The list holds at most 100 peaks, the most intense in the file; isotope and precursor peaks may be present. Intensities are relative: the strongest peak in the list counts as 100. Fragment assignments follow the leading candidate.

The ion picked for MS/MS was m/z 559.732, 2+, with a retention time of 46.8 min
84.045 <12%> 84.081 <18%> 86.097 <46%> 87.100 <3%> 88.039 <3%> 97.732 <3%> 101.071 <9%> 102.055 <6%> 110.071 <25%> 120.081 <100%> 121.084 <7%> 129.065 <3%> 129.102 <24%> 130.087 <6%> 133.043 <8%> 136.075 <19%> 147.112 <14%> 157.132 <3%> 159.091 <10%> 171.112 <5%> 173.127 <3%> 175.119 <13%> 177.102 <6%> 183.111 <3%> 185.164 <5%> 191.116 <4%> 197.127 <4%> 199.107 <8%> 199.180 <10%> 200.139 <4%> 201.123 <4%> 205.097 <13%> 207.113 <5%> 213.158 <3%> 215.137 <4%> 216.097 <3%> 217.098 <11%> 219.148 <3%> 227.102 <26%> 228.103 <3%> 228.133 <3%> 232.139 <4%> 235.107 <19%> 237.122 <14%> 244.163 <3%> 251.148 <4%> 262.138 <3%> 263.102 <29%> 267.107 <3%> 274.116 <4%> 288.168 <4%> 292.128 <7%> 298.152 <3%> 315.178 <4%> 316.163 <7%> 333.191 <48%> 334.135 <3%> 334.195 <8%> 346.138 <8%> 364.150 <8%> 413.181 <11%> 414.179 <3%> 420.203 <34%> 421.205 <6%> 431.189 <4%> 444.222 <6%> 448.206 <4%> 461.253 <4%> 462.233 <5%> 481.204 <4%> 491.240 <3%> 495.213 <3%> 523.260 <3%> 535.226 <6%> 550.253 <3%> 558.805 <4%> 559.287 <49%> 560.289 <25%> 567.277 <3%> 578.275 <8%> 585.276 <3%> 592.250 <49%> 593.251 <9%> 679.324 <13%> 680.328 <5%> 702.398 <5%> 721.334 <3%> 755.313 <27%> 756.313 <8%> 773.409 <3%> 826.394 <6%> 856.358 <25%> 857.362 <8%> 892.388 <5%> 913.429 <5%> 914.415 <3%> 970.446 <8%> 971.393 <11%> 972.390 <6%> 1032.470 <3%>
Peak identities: Imm-D at 88.039; Imm-F at 120.081; Imm-F iso1 at 121.084; Imm-Y at 136.075; y1 at 175.119; y2 at 232.139; a2 at 235.107; b2 at 263.102; b3-H2O at 346.138; b3 at 364.150; y4 at 420.203; y4 iso1 at 421.205; y5 at 535.226; y6 at 592.250; y6 iso1 at 593.251; y7 at 755.313; y7 iso1 at 756.313; y8 at 856.358; y8 iso1 at 857.362; y9 at 971.393; y9 iso1 at 972.390
Matches:
#1 FDTYGDGMGR, 0.99
Mods: none; Molecular formula: C47H67N13O17S; Monoisotopic mass: 1117.4499 Da; Matched intensity: 38%; Bond coverage: 8 of 9; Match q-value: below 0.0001; Observed mass: 1117.449 Da; Order taken from the database: G7-M8

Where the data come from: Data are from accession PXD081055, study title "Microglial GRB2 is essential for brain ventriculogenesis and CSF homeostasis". Sample source (organism): Mus musculus. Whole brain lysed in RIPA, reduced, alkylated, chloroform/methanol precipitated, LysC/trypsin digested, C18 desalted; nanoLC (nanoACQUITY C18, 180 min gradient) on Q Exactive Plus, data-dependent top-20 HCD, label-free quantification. The sample: material: whole brain; genotype: wild type (Grb2 fl/fl control). For digestion, trypsin was used. Which instrument and fragmentation? Q Exactive Plus and HCD.